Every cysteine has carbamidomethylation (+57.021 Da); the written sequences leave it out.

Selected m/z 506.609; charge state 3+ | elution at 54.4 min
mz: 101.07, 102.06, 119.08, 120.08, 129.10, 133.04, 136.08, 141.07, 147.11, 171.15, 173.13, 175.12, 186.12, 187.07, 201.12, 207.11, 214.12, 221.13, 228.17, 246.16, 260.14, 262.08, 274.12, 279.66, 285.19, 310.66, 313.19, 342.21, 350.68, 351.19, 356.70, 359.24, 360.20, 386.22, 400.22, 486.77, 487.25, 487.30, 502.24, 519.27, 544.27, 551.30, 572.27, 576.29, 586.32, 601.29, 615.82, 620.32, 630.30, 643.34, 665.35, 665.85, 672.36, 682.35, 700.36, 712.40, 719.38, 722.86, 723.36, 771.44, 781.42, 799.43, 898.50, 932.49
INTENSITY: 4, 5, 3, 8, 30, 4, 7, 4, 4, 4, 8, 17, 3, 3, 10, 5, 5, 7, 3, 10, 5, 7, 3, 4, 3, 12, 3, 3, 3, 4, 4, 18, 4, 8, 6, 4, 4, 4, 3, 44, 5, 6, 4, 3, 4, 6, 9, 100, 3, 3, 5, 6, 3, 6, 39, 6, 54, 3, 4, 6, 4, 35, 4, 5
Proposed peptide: VKGDSVGGVVTCIAR
Posterior probability: 95%
Formula: C63H112N20O21S | Monoisotopic mass: 1516.8032 Da | Share of listed intensity explained: 73% | Backbone bonds with an ion: 13 of 14 | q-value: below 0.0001 | Source protein: Chorismate synthase (AXG93_1154s1170, A0A176WSY8) | Location: 266-280 | Organism: Marchantia polymorpha | Order not fixed by the main ion series: V1-K2
Assigned peaks: 620.32 is y5; 719.38 is y6; 519.27 is y4; 700.36 is b8; 799.43 is b9; 359.24 is y3; 175.12 is y1; 310.66 is y5++; 246.16 is y2; 201.12 is internal VT; 173.13 is internal VT-CO; 262.08 is internal TC; 771.44 is a9; 400.22 is b4; 682.35 is b8-H2O; 214.12 is internal VGG; 932.49 is y9; 260.14 is y4++; 586.32 is b6; 781.42 is b9-H2O; 351.19 is y6-H2O++; 360.20 is y6++; 487.25 is b5; 133.04 is immonium C(cam); 898.50 is b10; 228.17 is b2; 643.34 is b7; 313.19 is internal VGGV; 342.21 is y3-NH3; 186.12 is internal KG; 285.19 is b3; 274.12 is internal CI; 502.24 is y4-NH3; 672.36 is a8; 350.68 is b8++

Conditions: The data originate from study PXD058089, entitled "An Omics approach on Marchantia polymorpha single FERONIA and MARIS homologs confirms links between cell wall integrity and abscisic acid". Organism(s): Marchantia polymorpha. Recorded for this sample: run type: fraction series; material: thallus with rhizoids; pooled conditions: Tak-1, Tak-2, Mpfer-1, Mpmri-1; extract: strong cation exchange fractionation; fraction: SCX fraction 8. The protein sample was treated with trypsin for digestion. Setup: Q Exactive Plus, HCD.